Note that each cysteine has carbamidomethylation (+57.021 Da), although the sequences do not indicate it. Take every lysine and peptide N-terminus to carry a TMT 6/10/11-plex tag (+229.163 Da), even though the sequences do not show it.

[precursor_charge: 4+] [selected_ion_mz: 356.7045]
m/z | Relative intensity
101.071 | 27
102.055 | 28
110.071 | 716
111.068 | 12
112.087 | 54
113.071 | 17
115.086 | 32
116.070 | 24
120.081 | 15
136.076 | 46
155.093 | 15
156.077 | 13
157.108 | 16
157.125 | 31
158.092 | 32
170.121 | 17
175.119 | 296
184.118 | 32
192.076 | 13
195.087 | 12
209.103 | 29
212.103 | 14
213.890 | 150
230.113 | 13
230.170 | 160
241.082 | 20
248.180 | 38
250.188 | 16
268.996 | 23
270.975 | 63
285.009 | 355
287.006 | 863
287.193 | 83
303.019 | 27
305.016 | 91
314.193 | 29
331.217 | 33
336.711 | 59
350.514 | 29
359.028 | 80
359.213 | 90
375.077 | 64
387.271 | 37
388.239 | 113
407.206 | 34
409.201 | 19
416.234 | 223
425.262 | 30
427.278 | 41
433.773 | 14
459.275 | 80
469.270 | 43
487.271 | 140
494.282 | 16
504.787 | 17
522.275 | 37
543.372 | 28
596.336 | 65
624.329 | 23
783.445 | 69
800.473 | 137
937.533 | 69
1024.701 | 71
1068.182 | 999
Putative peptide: GEAHQEVLRR
Confidence: 0.99
Also possible: none close
Mods: only the fixed ones | Theoretical neutral mass: 1422.7894 Da | Precursor error: -0.4 ppm | Matched intensity: 42% | Source protein: Palmitoyltransferase ZDHHC2 (ZDHHC2, Q9UIJ5) | Protein positions: 101-110 | Precursor neutral mass: 1422.789 Da | Stretches of unproven order: V7-L8
Fragment ions: 175.119 y1, 331.217 y2, 543.372 y4, 336.711 y5^2, 800.473 y6, 937.533 y7, 469.270 y7^2, 504.787 y8^2, 287.193 b1, 416.234 b2, 487.271 b3, 624.329 b4, 157.108 y1-H2O, 158.092 y1-NH3, 314.193 y2-NH3, 427.278 y3-NH3, 783.445 y6-NH3, 388.239 a2, 459.275 a3, 596.336 a4, 101.071 immonium Q, 102.055 immonium E, 110.071 immonium H, 112.087 immonium R-NH3, 230.170 cleaved tag

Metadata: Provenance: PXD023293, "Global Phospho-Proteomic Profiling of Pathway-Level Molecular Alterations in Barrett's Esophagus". Organism of origin: Homo sapiens. Sample conditions: material: esophageal biopsy; multiplexed: Barrett's esophagus, paired adjacent normal and non-Barrett's control biopsies. Proteolytic enzyme: trypsin. Note that the instrument was Q Exactive HF-X. The software merged each recognised isotope cluster into one peak at charge 1.